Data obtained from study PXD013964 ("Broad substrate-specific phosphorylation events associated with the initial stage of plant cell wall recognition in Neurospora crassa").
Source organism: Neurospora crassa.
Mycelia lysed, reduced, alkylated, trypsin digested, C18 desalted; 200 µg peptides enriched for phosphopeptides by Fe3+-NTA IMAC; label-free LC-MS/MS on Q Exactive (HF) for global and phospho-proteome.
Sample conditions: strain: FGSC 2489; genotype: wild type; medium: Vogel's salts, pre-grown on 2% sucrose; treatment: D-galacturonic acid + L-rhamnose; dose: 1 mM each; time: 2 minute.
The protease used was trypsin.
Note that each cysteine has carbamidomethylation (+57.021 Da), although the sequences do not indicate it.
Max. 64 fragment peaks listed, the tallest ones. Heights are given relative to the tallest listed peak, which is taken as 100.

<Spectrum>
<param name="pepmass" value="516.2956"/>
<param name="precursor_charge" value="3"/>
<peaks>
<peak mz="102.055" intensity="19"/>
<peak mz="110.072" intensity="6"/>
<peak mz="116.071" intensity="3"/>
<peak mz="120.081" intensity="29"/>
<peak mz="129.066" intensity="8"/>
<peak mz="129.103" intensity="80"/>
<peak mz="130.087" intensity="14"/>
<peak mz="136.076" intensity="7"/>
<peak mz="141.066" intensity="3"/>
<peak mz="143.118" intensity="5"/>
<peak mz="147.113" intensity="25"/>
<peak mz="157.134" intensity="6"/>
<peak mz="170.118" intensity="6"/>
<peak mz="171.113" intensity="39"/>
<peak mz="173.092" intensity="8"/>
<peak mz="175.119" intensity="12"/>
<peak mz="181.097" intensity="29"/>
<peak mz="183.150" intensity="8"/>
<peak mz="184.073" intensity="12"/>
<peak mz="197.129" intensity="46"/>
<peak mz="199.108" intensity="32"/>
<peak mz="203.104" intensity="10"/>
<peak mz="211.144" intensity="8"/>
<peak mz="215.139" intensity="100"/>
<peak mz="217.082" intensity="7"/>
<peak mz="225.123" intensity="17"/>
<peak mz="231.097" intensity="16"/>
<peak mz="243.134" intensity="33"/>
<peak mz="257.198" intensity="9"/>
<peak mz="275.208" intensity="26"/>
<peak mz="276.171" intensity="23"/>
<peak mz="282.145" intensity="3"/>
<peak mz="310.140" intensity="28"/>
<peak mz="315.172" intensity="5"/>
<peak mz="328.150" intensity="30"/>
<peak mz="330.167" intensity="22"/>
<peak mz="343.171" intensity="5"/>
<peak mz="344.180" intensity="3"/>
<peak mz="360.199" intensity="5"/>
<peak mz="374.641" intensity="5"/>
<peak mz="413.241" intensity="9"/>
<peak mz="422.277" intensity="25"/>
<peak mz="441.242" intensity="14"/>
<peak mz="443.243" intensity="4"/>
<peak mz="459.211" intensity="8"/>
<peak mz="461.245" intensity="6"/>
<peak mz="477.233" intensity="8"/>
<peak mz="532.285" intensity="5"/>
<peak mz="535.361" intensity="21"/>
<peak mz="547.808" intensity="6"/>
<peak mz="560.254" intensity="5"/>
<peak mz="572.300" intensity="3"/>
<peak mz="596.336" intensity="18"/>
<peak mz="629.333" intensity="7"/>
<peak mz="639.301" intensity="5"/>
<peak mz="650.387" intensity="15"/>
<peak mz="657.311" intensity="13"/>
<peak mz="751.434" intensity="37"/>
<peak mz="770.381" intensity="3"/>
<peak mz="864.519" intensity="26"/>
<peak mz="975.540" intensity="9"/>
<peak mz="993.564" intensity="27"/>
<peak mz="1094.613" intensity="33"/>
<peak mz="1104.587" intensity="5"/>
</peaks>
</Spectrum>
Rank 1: ELLPTEITDLFKK (99%)
Modified residues: none
Formula: C72H119N15O22
Precursor mass error: -0.3 ppm
Intensity explained: 79%
Cleavages seen: 11 of 12
Organism: Neurospora crassa
Neutral mass: 1545.865 Da
Residues whose order the peaks leave open: E1-L2
What each peak is:
| m/z | ion |
|---|---|
| 215.14 | a2+ |
| 129.10 | y1-H2O+ |
| 171.11 | int. PT-CO |
| 751.43 | y6+ |
| 243.13 | b2+ |
| 1094.61 | y9+ |
| 199.11 | int. PT |
| 328.15 | int. PTE |
| 181.10 | int. PT-H2O |
| 120.08 | Imm-F |
| 310.14 | int. PTE-H2O |
| 993.56 | y8+ |
| 275.21 | y2+ |
| 864.52 | y7+ |
| 422.28 | y3+ |
| 147.11 | y1+ |
| 276.17 | int. FK |
| 330.17 | int. ITD |
| 535.36 | y4+ |
| 102.06 | a1+ |
| 596.34 | y10++ |
| 225.12 | b2-H2O+ |
| 231.10 | int. TE |
| 650.39 | y5+ |
| 130.09 | y1-NH3+ |
| 657.31 | int. PTEITD |
| 203.10 | int. TE-CO |
| 257.20 | y2-H2O+ |
| 183.15 | int. LP-CO |
| 477.23 | int. TDLF |
| 211.14 | int. LP |
| 459.21 | int. EITD |
| 217.08 | int. TD |
| 547.81 | y9++ |
| 344.18 | int. TEI |